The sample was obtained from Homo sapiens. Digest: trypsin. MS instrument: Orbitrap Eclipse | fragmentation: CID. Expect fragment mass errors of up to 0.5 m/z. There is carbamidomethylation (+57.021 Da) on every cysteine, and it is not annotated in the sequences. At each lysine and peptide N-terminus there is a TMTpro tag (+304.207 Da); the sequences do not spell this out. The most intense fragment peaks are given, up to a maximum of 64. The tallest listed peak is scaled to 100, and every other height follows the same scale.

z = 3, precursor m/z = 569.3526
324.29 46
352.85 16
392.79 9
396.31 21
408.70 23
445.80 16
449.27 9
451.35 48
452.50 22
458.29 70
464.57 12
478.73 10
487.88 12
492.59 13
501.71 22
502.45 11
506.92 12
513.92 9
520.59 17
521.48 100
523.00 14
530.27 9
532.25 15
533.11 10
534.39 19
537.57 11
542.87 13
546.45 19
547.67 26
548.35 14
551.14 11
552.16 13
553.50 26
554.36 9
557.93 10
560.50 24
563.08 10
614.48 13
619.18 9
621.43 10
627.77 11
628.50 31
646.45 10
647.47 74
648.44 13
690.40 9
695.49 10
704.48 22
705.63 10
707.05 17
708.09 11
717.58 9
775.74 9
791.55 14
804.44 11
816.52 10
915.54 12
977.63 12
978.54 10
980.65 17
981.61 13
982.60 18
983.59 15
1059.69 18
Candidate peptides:
* NQGLVVSGPVK | 99%
Modified residues: only the fixed ones
Molecular formula: C64[13C]14H134N16[15N]4O21
Theoretical neutral mass: 1705.0384 Da
Share of listed intensity explained: 47%
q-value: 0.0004
Protein's organism: Homo sapiens
Precursor neutral mass: 1705.036 Da
Residues the ladder does not order: N1-G3, L4-V5, P9-V10
Fragment matches: {"y3++": 324.29, "y5++": 396.31, "b5++": 408.70, "y6++": 445.80, "y1+": 451.35, "b6++": 458.29, "b8-H2O++": 521.48, "b2-NH3+ or b8++": 530.27, "y8++": 552.16, "b10++": 628.50, "y3+": 647.47, "y3+ isotope": 648.44, "y4+": 704.48, "y4+ isotope": 705.63, "y5+": 791.55, "b5+": 816.52, "b6+": 915.54, "b8+": 1059.69}